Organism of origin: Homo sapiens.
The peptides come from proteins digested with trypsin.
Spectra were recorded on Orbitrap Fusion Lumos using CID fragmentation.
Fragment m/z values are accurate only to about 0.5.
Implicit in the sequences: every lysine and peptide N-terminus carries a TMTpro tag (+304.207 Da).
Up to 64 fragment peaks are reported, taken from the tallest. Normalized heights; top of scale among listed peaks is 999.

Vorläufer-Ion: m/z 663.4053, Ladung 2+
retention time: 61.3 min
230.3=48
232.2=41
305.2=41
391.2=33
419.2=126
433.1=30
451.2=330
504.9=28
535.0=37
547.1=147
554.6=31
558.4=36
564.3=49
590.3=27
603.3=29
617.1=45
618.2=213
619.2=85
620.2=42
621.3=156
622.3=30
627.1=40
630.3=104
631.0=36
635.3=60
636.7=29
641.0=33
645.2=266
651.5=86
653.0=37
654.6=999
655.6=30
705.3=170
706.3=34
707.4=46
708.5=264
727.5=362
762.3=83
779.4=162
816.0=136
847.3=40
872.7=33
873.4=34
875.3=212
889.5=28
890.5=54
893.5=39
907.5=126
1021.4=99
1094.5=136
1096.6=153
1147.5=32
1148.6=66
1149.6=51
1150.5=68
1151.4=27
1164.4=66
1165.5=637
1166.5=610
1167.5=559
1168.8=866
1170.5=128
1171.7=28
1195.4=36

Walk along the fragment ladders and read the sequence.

Precursor: m/z 663.4053; charge: 2+; neutral mass: 1324.796 Da.

Series: y; read from: C-terminus; start: water plus a proton (19.018):
y1 451.2: +432.2 = K(+304.21)
y2 564.3: +113.1 = L/I
y3 621.3: +57.0 = G
y4 708.5: +87.2 = S
y5 779.4: +70.9 = A
y6 907.5: +128.1 = Q
How far from the last y ion to MH+? 418.3 = N with the terminal +304.21

b series, read from the N-terminus, beginning at a proton (1.007):
b1 419.2: +418.2 = N with the terminal +304.21
b2 547.1: +127.9 = Q
b3 618.2: +71.1 = A
b4 705.3: +87.1 = S
b5 762.3: +57.0 = G
b6 875.3: +113.0 = L/I
Mass difference, last b ion to MH+ minus H2O: 432.5 = K(+304.21)

Record: peptide NQASGLK, matched; mass 1324.796 Da, calculated. The ladders do not distinguish L from I.

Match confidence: firm, 99%
Peak identities: prec-H2O(2+) = 654.6, y1 = 451.2, y4 = 708.5, b3 = 618.2, b6 = 875.3, b4 = 705.3, y5 = 779.4, y3 = 621.3, b2 = 547.1, b1 = 419.2, y6 = 907.5, b3 13C = 619.2, b5 = 762.3, y2 = 564.3, b4 13C = 706.3, a1 = 391.2, y1-H2O = 433.1, y3 13C = 622.3, y3-H2O = 603.3, y6-H2O = 889.5, a3 = 590.3